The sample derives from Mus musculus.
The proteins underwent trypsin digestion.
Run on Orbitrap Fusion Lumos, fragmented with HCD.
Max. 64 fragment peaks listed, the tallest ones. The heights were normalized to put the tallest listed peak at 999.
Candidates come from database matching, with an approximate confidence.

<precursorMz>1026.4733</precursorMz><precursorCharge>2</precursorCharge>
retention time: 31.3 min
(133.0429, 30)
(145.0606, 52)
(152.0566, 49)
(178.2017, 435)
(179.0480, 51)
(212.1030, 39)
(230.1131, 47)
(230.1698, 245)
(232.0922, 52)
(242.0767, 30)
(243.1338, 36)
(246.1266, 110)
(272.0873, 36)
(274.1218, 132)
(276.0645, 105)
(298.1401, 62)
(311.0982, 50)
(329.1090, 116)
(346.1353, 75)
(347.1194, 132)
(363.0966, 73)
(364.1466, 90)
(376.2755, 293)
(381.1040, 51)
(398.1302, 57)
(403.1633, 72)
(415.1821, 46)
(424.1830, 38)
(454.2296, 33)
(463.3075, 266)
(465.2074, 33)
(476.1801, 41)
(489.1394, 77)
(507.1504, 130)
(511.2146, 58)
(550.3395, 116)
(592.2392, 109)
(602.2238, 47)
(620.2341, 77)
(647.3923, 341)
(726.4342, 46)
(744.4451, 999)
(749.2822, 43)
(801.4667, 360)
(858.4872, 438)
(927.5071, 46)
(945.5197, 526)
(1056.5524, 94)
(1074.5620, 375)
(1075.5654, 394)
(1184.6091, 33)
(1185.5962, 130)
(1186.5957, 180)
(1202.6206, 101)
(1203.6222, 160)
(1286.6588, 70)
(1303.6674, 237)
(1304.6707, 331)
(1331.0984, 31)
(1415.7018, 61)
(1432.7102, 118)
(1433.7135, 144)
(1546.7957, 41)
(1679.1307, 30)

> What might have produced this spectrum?
SGSDC[Carbamidomethyl]LETQESGGPPSSK[TMT6plex], probability 0.99

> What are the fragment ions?
133.0429 = Imm-C(cam); 145.0606 = b2+; 212.1030 = internal GGP; 230.1131 = internal TQ; 230.1698 = tag ion; 232.0922 = b3+; 243.1338 = internal LE; 246.1266 = internal C[Carbamidomethyl]L-CO; 274.1218 = internal C[Carbamidomethyl]L; 276.0645 = internal DC[Carbamidomethyl]; 329.1090 = b4-H2O+; 347.1194 = b4+; 363.0966 = internal SDC[Carbamidomethyl]; 376.2755 = y1+; 403.1633 = internal C[Carbamidomethyl]LE; 463.3075 = y2+; 476.1801 = internal SDC[Carbamidomethyl]L; 489.1394 = b5-H2O+; 507.1504 = b5+; 550.3395 = y3+; 592.2392 = a6+; 602.2238 = b6-H2O+; 620.2341 = b6+; 647.3923 = y4+; 726.4342 = y5-H2O+; 744.4451 = y5+; 749.2822 = b7+; 801.4667 = y6+; 858.4872 = y7+; 927.5071 = y8-H2O+; 945.5197 = y8+; 1056.5524 = y9-H2O+; 1074.5620 = y9+; 1075.5654 = y9+ isotope; 1184.6091 = y10-H2O+; 1185.5962 = y10-NH3+; 1186.5957 = y10-NH3+ isotope; 1202.6206 = y10+; 1303.6674 = y11+; 1304.6707 = y11+ isotope; 1432.7102 = y12+; 1433.7135 = y12+ isotope

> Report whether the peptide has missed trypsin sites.
No site was missed.

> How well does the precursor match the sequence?
The theoretical value, m/z 1026.4731, yields a relative error of +0.2 ppm.

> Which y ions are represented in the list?
y1, y2, y3, y4, y5, y6, y7, y8, y9, y10, y11 and y12.

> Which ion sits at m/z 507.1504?
Identity of m/z 507.1504: b5+ - the first 5 residues (SGSDC), charge 1+.